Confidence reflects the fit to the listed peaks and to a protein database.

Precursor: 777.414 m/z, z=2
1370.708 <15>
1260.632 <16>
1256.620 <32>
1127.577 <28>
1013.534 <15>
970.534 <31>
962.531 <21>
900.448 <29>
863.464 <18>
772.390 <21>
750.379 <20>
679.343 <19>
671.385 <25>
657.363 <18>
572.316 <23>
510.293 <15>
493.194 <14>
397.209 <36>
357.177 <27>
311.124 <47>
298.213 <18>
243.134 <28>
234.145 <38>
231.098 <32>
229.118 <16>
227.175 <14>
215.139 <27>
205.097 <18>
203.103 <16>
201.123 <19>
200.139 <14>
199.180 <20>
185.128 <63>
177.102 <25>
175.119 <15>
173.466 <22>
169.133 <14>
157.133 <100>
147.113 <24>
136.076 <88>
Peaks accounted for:
147.113  y(1) +K
234.145  y(2) +S
397.209  y(3) +Y
510.293  y(4) +L
657.363  y(5) +F
772.390  y(6) +D
900.448  y(7) +Q
1013.534  y(8) +L
1127.577  y(9) +N
1256.620  y(10) +E
185.128  b(2) +AI
298.213  b(3) +I
157.133  a(2)
199.180  internal-II-CO
215.139  internal-IE-CO
227.175  internal-II
243.134  internal-IE
357.177  internal-IEN
136.076  immonium Y
Best match: AIIENLQDFLYSK
Reliability: near certain, 99%
Other candidates: none found
Modifications: none | Matched intensity: 59% | Bonds covered: 11 of 12 | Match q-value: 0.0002 | Stretches of unproven order: A1-I2

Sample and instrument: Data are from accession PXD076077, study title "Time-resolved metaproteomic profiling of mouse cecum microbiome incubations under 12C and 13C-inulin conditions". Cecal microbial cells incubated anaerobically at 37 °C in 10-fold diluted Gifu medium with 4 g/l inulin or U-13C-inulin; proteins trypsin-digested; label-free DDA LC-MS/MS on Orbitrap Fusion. Enzyme: trypsin. Tandem mass spectra were obtained on Orbitrap Fusion by means of HCD fragmentation.